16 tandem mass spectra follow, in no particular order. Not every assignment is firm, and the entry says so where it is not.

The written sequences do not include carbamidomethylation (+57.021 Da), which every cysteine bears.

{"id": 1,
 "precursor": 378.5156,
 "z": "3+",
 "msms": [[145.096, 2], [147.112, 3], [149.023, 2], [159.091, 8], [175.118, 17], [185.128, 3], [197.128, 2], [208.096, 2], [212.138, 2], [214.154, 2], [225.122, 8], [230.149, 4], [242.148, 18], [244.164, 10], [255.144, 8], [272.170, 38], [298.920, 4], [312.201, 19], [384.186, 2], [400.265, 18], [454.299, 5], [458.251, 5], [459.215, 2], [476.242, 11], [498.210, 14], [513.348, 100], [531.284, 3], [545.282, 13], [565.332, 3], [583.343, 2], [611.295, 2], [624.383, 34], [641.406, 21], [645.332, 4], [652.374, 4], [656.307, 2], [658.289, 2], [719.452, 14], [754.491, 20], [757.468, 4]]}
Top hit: LTFNHDGSSR
Estimated confidence: 60%
Annotation:
y_1 175.118
b_2-H2O 197.128
b_4-NH3 459.215
b_4 476.242
y_6 658.289

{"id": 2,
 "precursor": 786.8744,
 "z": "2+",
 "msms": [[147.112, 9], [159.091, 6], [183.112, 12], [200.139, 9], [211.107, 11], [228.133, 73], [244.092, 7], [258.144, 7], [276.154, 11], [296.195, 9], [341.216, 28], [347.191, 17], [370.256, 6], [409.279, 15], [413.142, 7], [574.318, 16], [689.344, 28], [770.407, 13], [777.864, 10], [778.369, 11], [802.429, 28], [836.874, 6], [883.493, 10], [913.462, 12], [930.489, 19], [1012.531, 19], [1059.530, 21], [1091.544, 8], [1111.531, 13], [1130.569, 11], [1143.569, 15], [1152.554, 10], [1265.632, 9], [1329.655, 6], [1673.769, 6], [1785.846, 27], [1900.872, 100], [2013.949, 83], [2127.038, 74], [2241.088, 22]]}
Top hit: QDWMELFIDTFK
Estimated confidence: 90%
Annotation:
y_1 147.112
Imm-W 159.091
b_2 244.092
b_3-NH3 413.142
y_6 770.407
prec-H2O++ 777.864
prec-NH3++ 778.369
y_7 883.493
y_8 1012.531
y_9 1143.569
y_10 1329.655

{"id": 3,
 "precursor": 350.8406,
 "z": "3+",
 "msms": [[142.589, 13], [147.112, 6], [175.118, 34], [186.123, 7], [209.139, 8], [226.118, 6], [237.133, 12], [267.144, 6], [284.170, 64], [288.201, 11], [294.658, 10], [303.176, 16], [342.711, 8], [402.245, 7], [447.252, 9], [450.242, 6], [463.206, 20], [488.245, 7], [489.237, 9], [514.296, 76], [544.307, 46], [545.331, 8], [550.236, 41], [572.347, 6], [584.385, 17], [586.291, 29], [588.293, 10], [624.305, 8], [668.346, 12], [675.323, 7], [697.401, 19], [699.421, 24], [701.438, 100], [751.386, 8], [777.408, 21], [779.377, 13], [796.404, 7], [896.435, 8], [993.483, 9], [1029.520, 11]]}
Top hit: GPDGNAHNLR
Estimated confidence: 90%
Annotation:
y_1 175.118
y_2 288.201
y_3 402.245
y_9-H2O++ 488.245
y_8 896.435
y_9 993.483

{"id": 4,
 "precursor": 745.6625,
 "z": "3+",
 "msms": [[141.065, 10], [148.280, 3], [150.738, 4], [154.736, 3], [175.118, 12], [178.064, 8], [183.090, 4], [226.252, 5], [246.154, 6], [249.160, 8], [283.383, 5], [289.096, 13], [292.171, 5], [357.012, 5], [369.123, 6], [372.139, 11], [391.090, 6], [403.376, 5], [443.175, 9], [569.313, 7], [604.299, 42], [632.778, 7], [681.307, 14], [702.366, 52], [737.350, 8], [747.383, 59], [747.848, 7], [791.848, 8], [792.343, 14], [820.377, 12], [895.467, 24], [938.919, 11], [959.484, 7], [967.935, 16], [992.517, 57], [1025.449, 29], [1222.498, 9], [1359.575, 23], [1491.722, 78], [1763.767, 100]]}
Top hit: ADDGLYQLHCQNSEGTAEAR
Estimated confidence: 90%
Annotation:
y_1 175.118
y_2 246.154
y_6 604.299
y_14-H2O++ 791.848
y_14-NH3++ 792.343
y_8 820.377
y_16++ 938.919
y_11 1222.498
y_12 1359.575
y_15 1763.767

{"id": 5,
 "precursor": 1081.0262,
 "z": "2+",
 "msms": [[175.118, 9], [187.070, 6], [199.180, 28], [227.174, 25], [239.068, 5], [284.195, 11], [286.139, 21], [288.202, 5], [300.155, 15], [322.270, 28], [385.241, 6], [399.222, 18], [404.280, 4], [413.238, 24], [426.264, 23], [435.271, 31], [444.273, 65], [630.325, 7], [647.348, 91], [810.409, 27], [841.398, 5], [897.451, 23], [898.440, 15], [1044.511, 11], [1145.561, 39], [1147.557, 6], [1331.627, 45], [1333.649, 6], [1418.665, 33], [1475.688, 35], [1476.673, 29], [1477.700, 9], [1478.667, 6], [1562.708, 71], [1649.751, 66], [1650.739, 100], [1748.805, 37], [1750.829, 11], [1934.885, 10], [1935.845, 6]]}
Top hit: LIGEVSSGSGETFSYPDFLR
Estimated confidence: 99%
Annotation:
y_1 175.118
GE internal 187.070
a_2 199.180
b_2 227.174
b_3 284.195
GEV internal 286.139
y_2 288.202
IGE internal 300.155
a_4 385.241
IGEV internal 399.222
b_4 413.238
y_3 435.271
y_5-NH3 630.325
y_5 647.348
y_6 810.409
y_7 897.451
y_8 1044.511
y_9 1145.561
y_11 1331.627
y_12 1418.665
y_13 1475.688
y_14 1562.708
y_15 1649.751
y_16 1748.805
y_18 1934.885

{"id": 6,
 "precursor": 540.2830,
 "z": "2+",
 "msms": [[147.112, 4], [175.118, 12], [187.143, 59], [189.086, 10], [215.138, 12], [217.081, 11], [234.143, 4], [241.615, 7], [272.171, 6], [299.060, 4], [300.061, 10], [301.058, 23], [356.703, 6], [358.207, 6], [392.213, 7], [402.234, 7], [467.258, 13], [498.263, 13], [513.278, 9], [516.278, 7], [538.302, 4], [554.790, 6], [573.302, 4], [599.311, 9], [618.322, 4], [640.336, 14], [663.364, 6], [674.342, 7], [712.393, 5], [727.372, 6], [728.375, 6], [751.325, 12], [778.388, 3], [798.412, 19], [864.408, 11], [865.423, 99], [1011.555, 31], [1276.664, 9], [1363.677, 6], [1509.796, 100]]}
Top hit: TISDGTISASK
Estimated confidence: 99%
Annotation:
y_1 147.112
a_2 187.143
b_2 215.138
y_2 234.143
y_4 392.213
y_7 663.364
y_8 778.388
y_9 865.423

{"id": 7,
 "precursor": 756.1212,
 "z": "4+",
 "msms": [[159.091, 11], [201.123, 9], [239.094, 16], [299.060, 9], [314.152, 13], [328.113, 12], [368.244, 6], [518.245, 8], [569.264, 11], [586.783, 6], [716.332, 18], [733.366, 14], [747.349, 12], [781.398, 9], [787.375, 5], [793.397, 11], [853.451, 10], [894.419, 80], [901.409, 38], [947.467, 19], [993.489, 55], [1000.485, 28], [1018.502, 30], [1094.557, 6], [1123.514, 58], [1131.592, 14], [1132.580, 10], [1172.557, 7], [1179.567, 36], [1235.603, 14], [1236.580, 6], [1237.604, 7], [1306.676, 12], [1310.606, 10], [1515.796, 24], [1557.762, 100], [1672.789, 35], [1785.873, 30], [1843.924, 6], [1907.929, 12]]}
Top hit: IHHLEYTDGGILDPDDVLADVVEDKDK
Estimated confidence: 90%
Annotation:
DPD internal 328.113
y_6 733.366
b_6 793.397
y_8 947.467
b_18-H2O++ 993.489
y_9-H2O 1000.485
y_9 1018.502
b_10 1123.514
y_10 1131.592
y_14 1557.762
y_15 1672.789
y_16 1785.873

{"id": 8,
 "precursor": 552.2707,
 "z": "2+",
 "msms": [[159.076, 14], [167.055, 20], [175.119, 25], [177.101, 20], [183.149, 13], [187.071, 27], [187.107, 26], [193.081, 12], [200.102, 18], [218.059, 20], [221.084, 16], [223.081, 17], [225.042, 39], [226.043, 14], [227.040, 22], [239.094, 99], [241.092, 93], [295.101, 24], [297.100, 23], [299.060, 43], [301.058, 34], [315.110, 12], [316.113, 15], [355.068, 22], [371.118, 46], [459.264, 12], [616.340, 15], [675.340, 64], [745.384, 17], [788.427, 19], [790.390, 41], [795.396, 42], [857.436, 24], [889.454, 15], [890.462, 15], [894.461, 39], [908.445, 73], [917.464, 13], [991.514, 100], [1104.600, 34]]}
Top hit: GEELSEANVR
Estimated confidence: 99%
Annotation:
a_2 159.076
y_1 175.119
b_2 187.071
b_3 316.113
y_4 459.264
y_6 675.340
y_7 788.427
y_8 917.464

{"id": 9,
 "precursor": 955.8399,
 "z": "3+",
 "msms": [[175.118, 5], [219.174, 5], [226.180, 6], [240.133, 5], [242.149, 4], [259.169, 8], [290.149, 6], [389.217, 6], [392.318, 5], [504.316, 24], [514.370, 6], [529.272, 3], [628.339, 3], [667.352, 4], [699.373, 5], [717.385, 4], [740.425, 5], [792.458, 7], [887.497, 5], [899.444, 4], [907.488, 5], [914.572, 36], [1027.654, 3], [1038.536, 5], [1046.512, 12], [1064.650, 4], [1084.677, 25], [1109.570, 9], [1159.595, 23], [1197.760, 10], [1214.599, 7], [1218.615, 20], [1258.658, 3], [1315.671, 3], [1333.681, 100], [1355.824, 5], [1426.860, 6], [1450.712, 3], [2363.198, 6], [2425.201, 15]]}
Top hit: LQEGQTLEFLVASVPKAM[+15.9949]DYDLLLR
Estimated confidence: 85%
Annotation:
y_1 175.118
b_2 242.149
y_4 514.370
y_6 792.458
b_8 899.444
y_7 907.488
b_9 1046.512
b_10 1159.595
b_11 1258.658
y_11-NH3 1333.681

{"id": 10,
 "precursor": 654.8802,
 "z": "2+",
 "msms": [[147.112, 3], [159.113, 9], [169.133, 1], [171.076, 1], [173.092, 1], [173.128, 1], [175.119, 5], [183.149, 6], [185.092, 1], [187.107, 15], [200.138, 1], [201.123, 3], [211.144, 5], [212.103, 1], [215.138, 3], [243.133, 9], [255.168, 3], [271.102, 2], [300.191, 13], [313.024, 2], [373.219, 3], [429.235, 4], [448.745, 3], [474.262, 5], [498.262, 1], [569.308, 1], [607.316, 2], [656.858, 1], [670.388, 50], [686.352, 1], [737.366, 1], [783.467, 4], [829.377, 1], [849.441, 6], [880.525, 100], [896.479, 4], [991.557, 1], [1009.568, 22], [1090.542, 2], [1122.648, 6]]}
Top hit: SVIEPLPVTPTR
Estimated confidence: 99%
Annotation:
a_2 159.113
VT-CO internal 173.128
y_1 175.119
PL-CO internal 183.149
b_2 187.107
VT internal 201.123
PL internal 211.144
IE-CO internal 215.138
IE internal 243.133
b_3 300.191
y_3 373.219
b_4 429.235
y_4 474.262
y_6 670.388
y_7 783.467
y_8 880.525
y_9-H2O 991.557
y_9 1009.568
y_10 1122.648

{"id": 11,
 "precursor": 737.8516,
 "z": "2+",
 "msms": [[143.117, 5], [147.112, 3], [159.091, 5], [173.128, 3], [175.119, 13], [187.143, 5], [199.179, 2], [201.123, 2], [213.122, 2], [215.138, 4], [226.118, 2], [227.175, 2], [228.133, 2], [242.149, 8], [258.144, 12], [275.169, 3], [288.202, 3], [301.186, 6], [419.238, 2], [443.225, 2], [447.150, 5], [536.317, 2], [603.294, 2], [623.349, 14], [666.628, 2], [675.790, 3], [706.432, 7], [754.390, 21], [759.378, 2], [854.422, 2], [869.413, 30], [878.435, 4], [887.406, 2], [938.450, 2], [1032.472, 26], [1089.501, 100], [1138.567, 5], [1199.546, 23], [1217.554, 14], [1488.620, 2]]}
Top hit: SGLQGYDMSTFIR
Estimated confidence: 99%
Annotation:
y_1 175.119
LQ internal 242.149
b_3 258.144
y_2 288.202
b_5 443.225
y_4 536.317
y_5 623.349
y_6 754.390
y_7 869.413
y_8 1032.472
y_9 1089.501
y_10-H2O 1199.546
y_10 1217.554

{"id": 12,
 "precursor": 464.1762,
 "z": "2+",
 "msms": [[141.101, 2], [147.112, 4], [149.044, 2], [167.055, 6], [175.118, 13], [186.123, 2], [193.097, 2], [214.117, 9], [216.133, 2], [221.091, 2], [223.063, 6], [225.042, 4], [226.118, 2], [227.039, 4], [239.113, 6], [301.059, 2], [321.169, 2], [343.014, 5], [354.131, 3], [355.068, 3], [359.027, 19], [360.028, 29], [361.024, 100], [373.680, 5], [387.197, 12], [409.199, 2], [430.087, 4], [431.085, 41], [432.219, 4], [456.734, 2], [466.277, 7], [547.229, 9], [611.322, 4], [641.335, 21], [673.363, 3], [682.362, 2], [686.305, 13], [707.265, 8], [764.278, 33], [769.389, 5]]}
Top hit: YGCCPDR
Estimated confidence: 99%
Annotation:
y_1 175.118
a_2 193.097
b_2 221.091
y_5++ 354.131
y_3 387.197
y_4 547.229
y_5 707.265
y_6 764.278

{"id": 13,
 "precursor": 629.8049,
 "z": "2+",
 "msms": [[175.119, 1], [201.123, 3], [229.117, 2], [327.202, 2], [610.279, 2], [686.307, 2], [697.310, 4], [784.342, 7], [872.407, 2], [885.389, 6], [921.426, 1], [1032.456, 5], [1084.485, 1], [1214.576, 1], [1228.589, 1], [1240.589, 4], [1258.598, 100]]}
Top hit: [+42.0106]-STRSVSSSSYR
Estimated confidence: 90%
Annotation:
y_1 175.119
y_6 686.307
y_8 872.407
b_9 921.426
b_10 1084.485
prec 1258.598

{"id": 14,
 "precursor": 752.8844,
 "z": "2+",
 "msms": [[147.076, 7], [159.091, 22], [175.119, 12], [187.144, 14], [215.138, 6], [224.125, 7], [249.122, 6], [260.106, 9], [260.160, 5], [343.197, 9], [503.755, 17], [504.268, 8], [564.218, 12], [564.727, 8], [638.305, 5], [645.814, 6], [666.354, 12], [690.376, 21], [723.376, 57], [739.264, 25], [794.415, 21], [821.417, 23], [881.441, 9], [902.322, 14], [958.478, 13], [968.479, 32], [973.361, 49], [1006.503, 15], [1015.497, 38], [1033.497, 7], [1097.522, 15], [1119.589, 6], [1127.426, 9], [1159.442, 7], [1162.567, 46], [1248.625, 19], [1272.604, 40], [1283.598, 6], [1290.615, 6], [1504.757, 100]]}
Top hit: TLQFGHMSVTVER
Estimated confidence: 99%
Annotation:
y_1 175.119
a_2 187.144
b_2 215.138
b_3 343.197
y_11++ 645.814
y_6 690.376
y_7 821.417
y_8 958.478
y_9 1015.497
y_10 1162.567
y_11-H2O 1272.604
y_11 1290.615
prec 1504.757

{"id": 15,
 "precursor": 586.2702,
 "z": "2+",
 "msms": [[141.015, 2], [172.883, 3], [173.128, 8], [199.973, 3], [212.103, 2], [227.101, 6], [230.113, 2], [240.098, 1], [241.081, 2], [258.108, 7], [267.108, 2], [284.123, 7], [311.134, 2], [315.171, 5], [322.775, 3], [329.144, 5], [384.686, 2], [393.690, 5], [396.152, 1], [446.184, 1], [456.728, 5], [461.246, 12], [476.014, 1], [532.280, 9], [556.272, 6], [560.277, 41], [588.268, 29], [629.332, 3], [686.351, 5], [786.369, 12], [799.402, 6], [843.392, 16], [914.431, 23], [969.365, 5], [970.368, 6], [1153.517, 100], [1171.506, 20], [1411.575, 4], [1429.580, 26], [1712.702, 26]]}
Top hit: QEAGPEPSGSGR
Estimated confidence: 90%
Annotation:
a_2 230.113
b_2-H2O 240.098
b_2-NH3 241.081
b_2 258.108
GPE internal 284.123
b_3-H2O 311.134
b_3 329.144
y_8-H2O++ 384.686
y_8++ 393.690
y_6 560.277
y_8 786.369
y_9 843.392
y_10 914.431

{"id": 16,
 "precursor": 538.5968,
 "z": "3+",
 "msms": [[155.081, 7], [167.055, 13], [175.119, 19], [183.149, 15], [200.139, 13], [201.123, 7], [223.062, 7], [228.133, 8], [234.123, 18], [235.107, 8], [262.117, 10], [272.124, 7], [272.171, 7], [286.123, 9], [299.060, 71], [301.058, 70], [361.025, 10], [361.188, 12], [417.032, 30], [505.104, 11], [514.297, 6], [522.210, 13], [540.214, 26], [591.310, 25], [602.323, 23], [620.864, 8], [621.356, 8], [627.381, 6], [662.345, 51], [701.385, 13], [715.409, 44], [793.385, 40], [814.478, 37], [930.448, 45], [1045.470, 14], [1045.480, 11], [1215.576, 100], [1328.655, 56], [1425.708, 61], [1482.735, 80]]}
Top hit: MGPLGLDHMASSIER
Estimated confidence: 99%
Annotation:
GP internal 155.081
y_1 175.119
SI internal 201.123
b_3 286.123
y_5 591.310
y_6 662.345
y_7 793.385
y_8 930.448
y_9 1045.470
y_11 1215.576
y_12 1328.655
y_13 1425.708
y_14 1482.735

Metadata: The analysed material came from Homo sapiens. Proteins were proteolysed with trypsin. Spectra from Q Exactive.